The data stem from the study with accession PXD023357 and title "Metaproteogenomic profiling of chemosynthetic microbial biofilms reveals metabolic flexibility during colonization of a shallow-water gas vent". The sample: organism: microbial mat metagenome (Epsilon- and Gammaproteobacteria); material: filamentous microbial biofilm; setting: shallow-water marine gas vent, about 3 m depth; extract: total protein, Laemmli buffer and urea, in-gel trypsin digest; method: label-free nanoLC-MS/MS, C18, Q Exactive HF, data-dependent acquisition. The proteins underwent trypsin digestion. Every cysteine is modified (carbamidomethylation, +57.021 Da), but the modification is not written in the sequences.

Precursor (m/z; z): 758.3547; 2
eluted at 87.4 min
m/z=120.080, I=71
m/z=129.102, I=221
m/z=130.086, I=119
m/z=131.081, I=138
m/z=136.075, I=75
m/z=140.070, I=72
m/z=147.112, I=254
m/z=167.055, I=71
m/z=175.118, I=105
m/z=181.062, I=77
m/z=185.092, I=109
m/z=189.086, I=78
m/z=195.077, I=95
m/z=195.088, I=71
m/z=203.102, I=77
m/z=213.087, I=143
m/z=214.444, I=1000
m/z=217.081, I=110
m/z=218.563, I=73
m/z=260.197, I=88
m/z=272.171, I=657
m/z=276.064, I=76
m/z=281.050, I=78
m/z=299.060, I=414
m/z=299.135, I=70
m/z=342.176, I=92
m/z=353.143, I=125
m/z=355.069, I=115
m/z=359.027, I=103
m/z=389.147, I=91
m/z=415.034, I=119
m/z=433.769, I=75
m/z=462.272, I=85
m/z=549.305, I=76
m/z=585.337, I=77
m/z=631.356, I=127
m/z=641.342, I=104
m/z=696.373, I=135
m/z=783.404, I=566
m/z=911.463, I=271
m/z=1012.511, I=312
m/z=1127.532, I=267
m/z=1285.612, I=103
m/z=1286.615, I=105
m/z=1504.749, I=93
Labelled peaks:
y(1) +K 147.11
y(2) +L 260.20
y(4) +MA 462.27
y(5) +S 549.31
y(6) +F 696.37
y(7) +S 783.40
y(8) +Q 911.46
y(9) +T 1012.51
y(10) +D 1127.53
y(12) +GT 1285.61
y(1)-H2O 129.10
y(1)-NH3 130.09
b(2)-H2O 213.09
a(2) 203.10
Imm-F 120.08
y(12) M+1 1286.62
ID: ETGTDTQSFSMALK, 99%
Formula: C63H102N16O25S
Calculated mass: 1514.6923 Da
Intensity explained: 39%
Backbone bonds with an ion: 10 of 13
Observed mass: 1514.695 Da
Order not fixed by the main ion series: E1-T2, G3-T4, M11-A12